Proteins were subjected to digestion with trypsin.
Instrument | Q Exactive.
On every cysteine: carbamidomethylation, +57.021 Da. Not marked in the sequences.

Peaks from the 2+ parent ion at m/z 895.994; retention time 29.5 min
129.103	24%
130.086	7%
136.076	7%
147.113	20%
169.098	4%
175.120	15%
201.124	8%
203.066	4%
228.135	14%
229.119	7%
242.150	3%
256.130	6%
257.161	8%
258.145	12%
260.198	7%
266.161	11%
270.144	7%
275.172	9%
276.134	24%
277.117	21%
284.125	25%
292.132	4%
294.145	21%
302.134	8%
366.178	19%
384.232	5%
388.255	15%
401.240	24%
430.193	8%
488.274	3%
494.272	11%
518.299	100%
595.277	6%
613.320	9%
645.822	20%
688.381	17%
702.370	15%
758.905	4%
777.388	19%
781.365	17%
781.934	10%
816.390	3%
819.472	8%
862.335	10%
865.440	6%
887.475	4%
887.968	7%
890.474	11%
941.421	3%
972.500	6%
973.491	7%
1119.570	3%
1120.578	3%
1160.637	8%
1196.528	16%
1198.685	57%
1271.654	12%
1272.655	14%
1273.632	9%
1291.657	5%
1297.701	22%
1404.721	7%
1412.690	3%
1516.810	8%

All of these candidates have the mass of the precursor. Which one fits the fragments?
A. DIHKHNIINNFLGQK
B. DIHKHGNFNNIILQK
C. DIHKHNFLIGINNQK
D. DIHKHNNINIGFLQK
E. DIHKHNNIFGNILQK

Option E. The b and y ion matches total 10 for A, 13 for B, 10 for C, 14 for D and 16 for E.

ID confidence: confident
What each peak is:
* 147.11 = y1
* 275.17 = y2
* 388.26 = y3
* 819.47 = y7
* 1160.64 = y10
* 1297.70 = y11
* 781.93 = y13 2+
* 229.12 = b2
* 366.18 = b3
* 494.27 = b4
* 972.50 = b8
* 1119.57 = b9
* 645.82 = b11 2+
* 702.37 = b12 2+
* 1516.81 = b13
* 758.91 = b13 2+
* 129.10 = y1-H2O
* 130.09 = y1-NH3
* 257.16 = y2-H2O
* 258.15 = y2-NH3
* 613.32 = b5-H2O
* 201.12 = a2
* 887.48 = prec-NH3 2+
* 1120.58 = b9 13C